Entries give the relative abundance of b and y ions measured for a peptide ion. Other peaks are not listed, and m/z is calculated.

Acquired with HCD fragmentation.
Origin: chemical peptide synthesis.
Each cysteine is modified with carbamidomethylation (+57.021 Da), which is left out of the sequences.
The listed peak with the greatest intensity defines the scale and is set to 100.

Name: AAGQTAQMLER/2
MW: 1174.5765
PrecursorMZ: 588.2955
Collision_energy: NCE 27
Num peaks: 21
143.081 26 b2
175.119 12 y1
200.103 4 b3
304.162 14 y2
328.162 13 b4
417.246 16 y3
429.209 8 b5
488.748 4 y8(2+)
500.246 8 b6
517.258 6 y9(2+)
548.286 28 y4
552.777 3 y10(2+)
628.305 2 b7
676.345 34 y5
747.382 58 y6
759.345 2 b8
848.429 100 y7
872.429 2 b9
976.488 8 y8
1033.510 29 y9
1104.547 2 y10

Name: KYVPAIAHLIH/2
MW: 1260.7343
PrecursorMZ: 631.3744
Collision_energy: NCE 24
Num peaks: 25
156.077 47 y1
269.161 11 y2
292.166 10 b2
382.245 3 y3
391.234 63 b3
436.261 14 y8(2+)
440.756 3 b8(2+)
485.795 11 y9(2+)
488.287 1 b4
497.298 10 b9(2+)
519.304 6 y4
553.840 7 b10(2+)
559.324 2 b5
567.327 7 y10(2+)
590.341 9 y5
672.408 5 b6
703.425 3 y6
743.445 3 b7
774.462 3 y7
871.515 100 y8
880.504 3 b8
970.583 19 y9
993.588 10 b9
1106.672 29 b10
1133.647 12 y10

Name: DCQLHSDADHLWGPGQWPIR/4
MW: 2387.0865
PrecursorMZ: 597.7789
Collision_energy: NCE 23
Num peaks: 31
175.119 5 y1
193.132 17 y3(2+)
276.065 3 b2
286.171 13 y4(2+)
288.203 4 y2
350.200 4 y5(2+)
385.256 100 y3
404.123 1 b3
427.238 4 y7(2+)
455.748 1 y8(2+)
493.542 1 b12(3+)
512.549 4 b13(3+)
544.900 1 b14(3+)
548.788 1 y9(2+)
563.907 10 b15(3+)
571.335 51 y4
590.228 7 b10(2+)
606.594 7 b16(3+)
624.636 1 y16(3+)
646.770 5 b11(2+)
654.266 4 b5
668.620 4 b17(3+)
673.859 1 y11(2+)
705.017 4 y18(3+)
731.373 7 y12(2+)
739.810 10 b12(2+)
756.415 7 y6
768.320 40 b13(2+)
845.357 29 b15(2+)
909.387 73 b16(2+)
1002.426 5 b17(2+)

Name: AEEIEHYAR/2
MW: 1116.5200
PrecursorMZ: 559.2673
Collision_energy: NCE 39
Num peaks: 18
175.119 34 y1
201.087 100 b2
246.156 21 y2
273.643 25 y4(2+)
330.130 37 b3
338.164 5 y5(2+)
394.706 8 y6(2+)
409.219 47 y3
443.214 1 b4
459.227 5 y7(2+)
523.749 1 y8(2+)
546.278 88 y4
675.321 89 y5
709.315 1 b6
788.405 49 y6
872.378 1 b7
917.448 47 y7
1046.490 5 y8